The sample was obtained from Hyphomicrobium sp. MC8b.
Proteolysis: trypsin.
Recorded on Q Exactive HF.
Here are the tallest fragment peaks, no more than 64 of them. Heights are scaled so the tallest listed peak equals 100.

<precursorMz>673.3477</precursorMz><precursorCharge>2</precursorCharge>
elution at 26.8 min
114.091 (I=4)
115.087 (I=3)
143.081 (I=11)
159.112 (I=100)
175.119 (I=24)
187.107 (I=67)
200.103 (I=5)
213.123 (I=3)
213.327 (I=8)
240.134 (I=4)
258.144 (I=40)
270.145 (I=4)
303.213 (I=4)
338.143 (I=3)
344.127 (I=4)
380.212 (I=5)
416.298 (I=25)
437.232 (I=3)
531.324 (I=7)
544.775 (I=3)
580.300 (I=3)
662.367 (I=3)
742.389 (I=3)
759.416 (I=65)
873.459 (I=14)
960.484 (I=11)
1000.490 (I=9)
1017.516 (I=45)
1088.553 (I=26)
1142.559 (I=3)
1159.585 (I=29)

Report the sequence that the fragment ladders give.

Precursor m/z 673.3477, charge 2+, neutral mass 1344.681 Da.

The y series goes from the C-terminus, and its starting value is water plus a proton (19.018):
y1 175.119: +156.101 = R
y2 303.213: +128.094 = K
y3 416.298: +113.085 = L/I
y4 531.324: +115.026 = D
y5 662.367: +131.043 = M
y6 759.416: +97.049 = P
y7 873.459: +114.043 = N
y8 960.484: +87.025 = S
y9 1017.516: +57.032 = G
y10 1088.553: +71.037 = A
y11 1159.585: +71.032 = A
Difference between MH+ and the last y ion: 186.10 = a gap consistent with S + V

b series, read from the N-terminus, beginning at a proton (1.007):
b2 187.107: +186.100 = a gap consistent with S + V
b3 258.144: +71.037 = A

Reading, N- to C-terminus: <gap 186.100>AAGSNPMDLKR (unresolved stretches are given as masses). I and L are not distinguished.

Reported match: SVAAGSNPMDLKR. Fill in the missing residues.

186.100: SV, 186.100 by calculation
Total: 1344.682 Da calculated, 1344.681 Da from the precursor.

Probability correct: 99%
Annotation:
* 159.112 = a2
* 187.107 = b2
* 759.416 = y6
* 1017.516 = y9
* 258.144 = b3
* 1159.585 = y11
* 1088.553 = y10
* 416.298 = y3
* 175.119 = y1
* 873.459 = y7
* 960.484 = y8
* 143.081 = int AA
* 1000.490 = y9-NH3
* 531.324 = y4
* 380.212 = y6^2
* 200.103 = int AAG
* 344.127 = int PMD
* 240.134 = b3-H2O
* 303.213 = y2
* 437.232 = y7^2
* 1142.559 = y11-NH3
* 742.389 = y6-NH3
* 662.367 = y5
* 115.087 = int AA-CO
* 544.775 = y10^2
* 580.300 = y11^2